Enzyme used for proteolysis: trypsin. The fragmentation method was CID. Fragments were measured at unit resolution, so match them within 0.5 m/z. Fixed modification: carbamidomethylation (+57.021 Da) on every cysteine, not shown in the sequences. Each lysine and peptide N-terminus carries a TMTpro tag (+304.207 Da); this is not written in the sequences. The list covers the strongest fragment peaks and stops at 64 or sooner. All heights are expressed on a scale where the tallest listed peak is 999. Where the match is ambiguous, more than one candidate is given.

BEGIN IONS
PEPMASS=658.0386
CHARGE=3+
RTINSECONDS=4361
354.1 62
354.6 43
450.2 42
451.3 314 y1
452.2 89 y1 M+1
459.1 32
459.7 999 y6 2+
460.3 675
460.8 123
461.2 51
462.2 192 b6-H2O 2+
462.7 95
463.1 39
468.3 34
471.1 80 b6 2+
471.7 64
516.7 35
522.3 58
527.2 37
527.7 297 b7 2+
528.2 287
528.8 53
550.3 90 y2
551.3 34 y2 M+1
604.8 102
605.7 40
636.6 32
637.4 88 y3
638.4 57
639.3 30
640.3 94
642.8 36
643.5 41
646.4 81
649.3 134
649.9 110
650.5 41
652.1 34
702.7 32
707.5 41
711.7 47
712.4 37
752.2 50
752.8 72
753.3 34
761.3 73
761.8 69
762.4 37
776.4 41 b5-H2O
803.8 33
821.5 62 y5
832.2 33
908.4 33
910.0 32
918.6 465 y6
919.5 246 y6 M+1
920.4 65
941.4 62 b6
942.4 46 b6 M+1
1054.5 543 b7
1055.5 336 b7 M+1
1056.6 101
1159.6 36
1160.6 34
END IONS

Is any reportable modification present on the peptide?
Yes, the following: oxidation on M2.

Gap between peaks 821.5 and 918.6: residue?
With a residue mass of 97.1, proline (P) matches the gap of 97.1.

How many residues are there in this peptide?
The peptide has 13 residues.

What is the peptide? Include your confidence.
SM[+15.9949]PASFLPPSSVK
Certainty: secure, 99%

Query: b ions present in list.
b6 and b7.

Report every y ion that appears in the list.
y1, y2, y3, y5 and y6.

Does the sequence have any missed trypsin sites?
It has none.

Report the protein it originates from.
Squalene monooxygenase (SQLE, Q14534), residues 387 to 399.